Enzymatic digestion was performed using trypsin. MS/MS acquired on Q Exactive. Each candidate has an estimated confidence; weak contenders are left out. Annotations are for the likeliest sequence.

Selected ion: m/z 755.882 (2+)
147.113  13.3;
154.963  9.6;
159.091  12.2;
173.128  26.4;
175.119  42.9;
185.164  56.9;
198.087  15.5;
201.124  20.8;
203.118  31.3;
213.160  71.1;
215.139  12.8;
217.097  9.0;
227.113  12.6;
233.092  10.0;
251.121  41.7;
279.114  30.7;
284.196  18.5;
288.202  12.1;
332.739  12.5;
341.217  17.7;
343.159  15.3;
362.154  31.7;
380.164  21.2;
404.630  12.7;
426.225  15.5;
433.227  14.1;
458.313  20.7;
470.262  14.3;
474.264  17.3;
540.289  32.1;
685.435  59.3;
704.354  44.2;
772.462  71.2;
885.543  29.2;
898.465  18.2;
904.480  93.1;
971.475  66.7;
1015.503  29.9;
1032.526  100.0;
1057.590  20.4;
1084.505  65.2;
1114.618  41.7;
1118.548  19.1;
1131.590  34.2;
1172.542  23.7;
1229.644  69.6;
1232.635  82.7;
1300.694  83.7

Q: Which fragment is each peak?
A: 175.12 -> y1+; 288.20 -> y2+; 474.26 -> y4+; 704.35 -> y6+; 904.48 -> y8+; 1032.53 -> y9+; 1131.59 -> y10+; 1232.64 -> y11+; 279.11 -> b2+; 380.16 -> b3+; 1015.50 -> y9-NH3+; 362.15 -> b3-H2O+; 251.12 -> a2+

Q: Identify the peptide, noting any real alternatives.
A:
1) FMTVQSLTEEGLR (99%)

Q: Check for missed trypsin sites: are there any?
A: None.